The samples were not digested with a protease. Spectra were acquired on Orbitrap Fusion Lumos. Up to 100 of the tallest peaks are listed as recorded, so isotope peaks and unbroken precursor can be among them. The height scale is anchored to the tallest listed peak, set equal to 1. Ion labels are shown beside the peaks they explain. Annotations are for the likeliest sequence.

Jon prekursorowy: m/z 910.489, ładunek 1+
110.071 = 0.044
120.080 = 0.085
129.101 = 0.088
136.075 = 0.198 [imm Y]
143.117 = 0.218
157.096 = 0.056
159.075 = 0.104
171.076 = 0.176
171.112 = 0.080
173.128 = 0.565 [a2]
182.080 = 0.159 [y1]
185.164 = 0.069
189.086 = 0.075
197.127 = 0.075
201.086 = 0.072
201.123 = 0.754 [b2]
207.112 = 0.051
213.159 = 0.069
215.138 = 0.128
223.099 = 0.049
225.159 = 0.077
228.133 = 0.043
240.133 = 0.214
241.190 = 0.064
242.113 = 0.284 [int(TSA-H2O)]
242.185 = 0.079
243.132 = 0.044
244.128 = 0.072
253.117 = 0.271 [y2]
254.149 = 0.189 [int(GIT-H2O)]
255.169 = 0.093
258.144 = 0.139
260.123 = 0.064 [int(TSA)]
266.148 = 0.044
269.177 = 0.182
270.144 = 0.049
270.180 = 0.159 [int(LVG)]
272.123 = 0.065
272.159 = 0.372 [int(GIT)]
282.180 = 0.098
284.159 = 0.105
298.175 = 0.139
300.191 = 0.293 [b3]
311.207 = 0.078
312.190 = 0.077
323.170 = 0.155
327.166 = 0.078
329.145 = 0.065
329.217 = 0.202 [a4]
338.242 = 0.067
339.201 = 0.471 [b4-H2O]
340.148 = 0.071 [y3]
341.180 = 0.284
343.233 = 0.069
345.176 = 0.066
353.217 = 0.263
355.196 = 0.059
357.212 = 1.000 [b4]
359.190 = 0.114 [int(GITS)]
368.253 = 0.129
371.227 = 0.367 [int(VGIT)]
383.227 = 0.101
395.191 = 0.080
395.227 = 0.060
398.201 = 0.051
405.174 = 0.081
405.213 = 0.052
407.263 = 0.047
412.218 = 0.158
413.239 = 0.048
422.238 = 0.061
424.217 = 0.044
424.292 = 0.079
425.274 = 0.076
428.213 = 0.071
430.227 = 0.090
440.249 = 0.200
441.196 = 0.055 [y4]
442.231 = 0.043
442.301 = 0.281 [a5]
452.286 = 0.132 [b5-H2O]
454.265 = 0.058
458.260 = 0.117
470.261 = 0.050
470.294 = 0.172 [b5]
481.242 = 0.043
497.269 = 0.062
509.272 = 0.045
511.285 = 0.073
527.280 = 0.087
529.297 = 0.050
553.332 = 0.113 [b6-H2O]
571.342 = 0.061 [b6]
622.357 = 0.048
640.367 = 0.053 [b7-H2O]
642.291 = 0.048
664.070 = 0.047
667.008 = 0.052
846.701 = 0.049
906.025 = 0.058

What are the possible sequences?
SLVGITSAY - 0.99

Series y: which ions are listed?
y1, y2, y3 and y4.

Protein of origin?
Protein phosphatase 1 regulatory subunit 12A (PPP1R12A, O14974, Homo sapiens), residues 802 to 810.